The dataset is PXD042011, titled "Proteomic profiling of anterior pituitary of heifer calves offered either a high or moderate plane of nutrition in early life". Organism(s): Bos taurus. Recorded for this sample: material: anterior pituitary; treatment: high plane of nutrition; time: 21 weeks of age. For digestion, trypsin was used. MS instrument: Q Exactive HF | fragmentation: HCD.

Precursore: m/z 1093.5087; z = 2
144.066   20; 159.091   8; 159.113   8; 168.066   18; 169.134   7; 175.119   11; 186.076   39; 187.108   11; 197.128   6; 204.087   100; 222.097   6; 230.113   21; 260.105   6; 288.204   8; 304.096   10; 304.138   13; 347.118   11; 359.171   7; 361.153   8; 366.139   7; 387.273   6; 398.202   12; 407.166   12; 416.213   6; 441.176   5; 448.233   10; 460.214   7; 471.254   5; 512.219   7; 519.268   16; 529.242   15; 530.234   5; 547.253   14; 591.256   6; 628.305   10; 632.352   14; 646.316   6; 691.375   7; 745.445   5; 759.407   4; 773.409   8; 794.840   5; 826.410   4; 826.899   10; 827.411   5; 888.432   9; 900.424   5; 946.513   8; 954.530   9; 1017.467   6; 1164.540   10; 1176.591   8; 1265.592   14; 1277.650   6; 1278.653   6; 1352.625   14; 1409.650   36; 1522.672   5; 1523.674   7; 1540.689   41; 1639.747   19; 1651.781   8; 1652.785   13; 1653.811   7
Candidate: SVTQMVMGSTFEDEQEVIR
How sure: 0.99
Other contenders: none
Modified residues: none; Precursor error: -0.1 ppm; Matched intensity: 39%; Bonds covered: 14 of 18; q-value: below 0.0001; Protein match: Cytochrome P450 20A1 (CYP20A1, Q5E980); Species: Bos taurus; Measured neutral mass: 2185.003 Da
Assigned peaks:
175.119  y1
288.204  y2
387.273  y3
773.409  y6
888.432  y7
1017.467  y8
1164.540  y9
1265.592  y10
1352.625  y11
1409.650  y12
1540.689  y13
1639.747  y14
187.108  b2
416.213  b4
547.253  b5
646.316  b6
1522.672  y13-H2O
1523.674  y13-NH3
398.202  b4-H2O
529.242  b5-H2O
530.234  b5-NH3
628.305  b6-H2O
159.113  a2
359.171  internal QMV
361.153  internal TQM